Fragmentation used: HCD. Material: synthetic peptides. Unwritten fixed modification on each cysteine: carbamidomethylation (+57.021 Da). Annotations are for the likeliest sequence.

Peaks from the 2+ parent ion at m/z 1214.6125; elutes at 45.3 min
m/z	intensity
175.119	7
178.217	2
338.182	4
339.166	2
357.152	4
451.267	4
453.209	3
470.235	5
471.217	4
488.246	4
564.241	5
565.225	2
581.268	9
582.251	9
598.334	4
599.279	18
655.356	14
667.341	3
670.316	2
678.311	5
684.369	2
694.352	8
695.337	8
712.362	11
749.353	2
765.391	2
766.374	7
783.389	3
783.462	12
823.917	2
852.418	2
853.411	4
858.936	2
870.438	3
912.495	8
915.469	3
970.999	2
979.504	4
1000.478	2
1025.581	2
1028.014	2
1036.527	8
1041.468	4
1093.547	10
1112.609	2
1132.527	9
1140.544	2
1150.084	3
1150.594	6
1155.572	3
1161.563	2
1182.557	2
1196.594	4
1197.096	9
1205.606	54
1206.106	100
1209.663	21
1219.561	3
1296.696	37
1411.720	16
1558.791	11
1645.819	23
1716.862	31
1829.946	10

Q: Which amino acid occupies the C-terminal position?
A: It is arginine (R).

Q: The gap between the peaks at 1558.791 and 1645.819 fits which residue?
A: Subtraction gives 87.028, which matches the residue mass of serine (S) (87.032).

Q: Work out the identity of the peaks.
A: 175.119 = y1, 338.182 = y2, 339.166 = b3-H2O, 357.152 = int NNQ, 451.267 = y3, 453.209 = b4-H2O, 470.235 = int LNNQ, 471.217 = b4, 581.268 = b5-H2O, 582.251 = b5-NH3, 598.334 = y4, 599.279 = b5, 655.356 = y5, 684.369 = a6, 694.352 = b6-H2O, 695.337 = b6-NH3, 712.362 = b6, 765.391 = b7-H2O, 766.374 = b7-NH3, 852.418 = b8-H2O, 853.411 = b8-NH3, 858.936 = y15++, 870.438 = b8, 912.495 = y7, 915.469 = y16++, 970.999 = y17-NH3++, 979.504 = y17++, 1000.478 = b9-NH3, 1025.581 = y8, 1028.014 = y18-NH3++, 1036.527 = y18++, 1093.547 = y19++, 1112.609 = y9, 1132.527 = b10, 1150.084 = y20++, 1150.594 = y20++ isotope, 1205.606 = prec-H2O++, 1206.106 = prec-NH3++, 1209.663 = y10, 1219.561 = b11, 1296.696 = y11, 1411.720 = y12, 1558.791 = y13, 1645.819 = y14, 1716.862 = y15, 1829.946 = y16

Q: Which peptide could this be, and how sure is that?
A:
  ELNNQIASFDSPSLEKGFLYR	high

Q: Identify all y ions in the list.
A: y1, y2, y3, y4, y5, y7, y8, y9, y10, y11, y12, y13, y14, y15, y16, y17, y18, y19 and y20.